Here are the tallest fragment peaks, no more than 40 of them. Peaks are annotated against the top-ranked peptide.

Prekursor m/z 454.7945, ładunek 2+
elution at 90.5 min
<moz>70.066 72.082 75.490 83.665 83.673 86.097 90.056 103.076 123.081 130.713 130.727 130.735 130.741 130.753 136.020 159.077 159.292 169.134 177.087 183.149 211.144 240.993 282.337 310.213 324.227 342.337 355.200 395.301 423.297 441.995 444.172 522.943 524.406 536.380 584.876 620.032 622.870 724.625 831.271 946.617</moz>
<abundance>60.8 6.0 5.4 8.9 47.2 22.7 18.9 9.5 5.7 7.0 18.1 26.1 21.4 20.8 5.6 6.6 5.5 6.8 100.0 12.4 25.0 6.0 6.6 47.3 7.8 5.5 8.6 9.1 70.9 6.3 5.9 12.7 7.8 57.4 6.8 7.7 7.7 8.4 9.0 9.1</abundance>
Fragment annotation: 90.06 y1, 177.09 y2, 211.14 b2, 324.23 b3, 423.30 b4, 536.38 b5, 159.08 y2-H2O, 355.20 y4-H2O, 183.15 a2, 395.30 a4, 310.21 int PIV, 70.07 immonium P, 72.08 immonium V, 86.10 immonium L/I
Suggested sequence: IPIVLPVSA (0.99)
Modified residues: none
Elemental formula: C44H77N9O11
Explained intensity: 61%
Backbone bonds with an ion: 6 of 8
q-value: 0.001
Order not fixed by the main ion series: I1-P2, P6-V7

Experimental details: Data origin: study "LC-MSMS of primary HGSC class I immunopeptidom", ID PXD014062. Sampled organism(s): Homo sapiens. The sample: material: ovarian tumor tissue; clinical group: high-grade serous ovarian carcinoma; extract: MHC class I immunoprecipitated peptides (W6/32). Proteolytic digestion was not part of the sample preparation. The experiment used Q Exactive HF as its mass spectrometer.